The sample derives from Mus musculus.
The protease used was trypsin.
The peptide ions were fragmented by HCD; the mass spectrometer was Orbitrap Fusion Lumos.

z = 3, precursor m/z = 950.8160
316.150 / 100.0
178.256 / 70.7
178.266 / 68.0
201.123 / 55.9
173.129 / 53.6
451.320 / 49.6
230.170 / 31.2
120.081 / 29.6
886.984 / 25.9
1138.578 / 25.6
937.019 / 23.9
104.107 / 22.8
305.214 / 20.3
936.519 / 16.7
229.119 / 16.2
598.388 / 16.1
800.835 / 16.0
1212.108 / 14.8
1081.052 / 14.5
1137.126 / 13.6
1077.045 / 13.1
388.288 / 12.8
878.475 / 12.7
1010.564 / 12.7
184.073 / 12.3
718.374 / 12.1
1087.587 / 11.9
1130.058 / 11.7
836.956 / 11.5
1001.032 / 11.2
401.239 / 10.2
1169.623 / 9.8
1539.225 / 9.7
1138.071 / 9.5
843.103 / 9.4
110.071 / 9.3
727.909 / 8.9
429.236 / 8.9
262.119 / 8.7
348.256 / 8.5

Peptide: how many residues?
21 residues in total.

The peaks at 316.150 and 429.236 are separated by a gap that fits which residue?
Observed 113.086, residue mass 113.084, matched to leucine or isoleucine (L/I).

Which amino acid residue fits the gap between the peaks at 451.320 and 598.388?
The interval measures 147.068 and matches phenylalanine (F), residue mass 147.068.

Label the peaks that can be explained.
451.32 [y1]; 598.39 [y2]; 886.98 [y12(2+)]; 936.52 [y13(2+)]; 1001.03 [y14(2+)]; 1081.05 [y15(2+)]; 1138.07 [y16(2+)]; 201.12 [b2]; 316.15 [b3]; 429.24 [b4]; 878.48 [y12-NH3(2+)]; 173.13 [a2]; 401.24 [a4]; 229.12 [int. LD]; 262.12 [int. FN]; 120.08 [F immonium]; 305.21 [intact tag]; 937.02 [y13(2+) 13C]

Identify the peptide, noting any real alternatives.
SLDLFNC[Carbamidomethyl]EVTNLNAYRENVFK[TMTpro]
ID confidence: 0.99

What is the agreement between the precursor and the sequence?
The m/z should be 950.8187 in theory, so the error is -2.8 ppm.

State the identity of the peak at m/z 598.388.
For m/z 598.388, the assignment is y2: the last 2 residues (FK), charge 1+.

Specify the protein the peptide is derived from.
Acidic leucine-rich nuclear phosphoprotein 32 family member A (Anp32a, O35381), residues 117 to 137.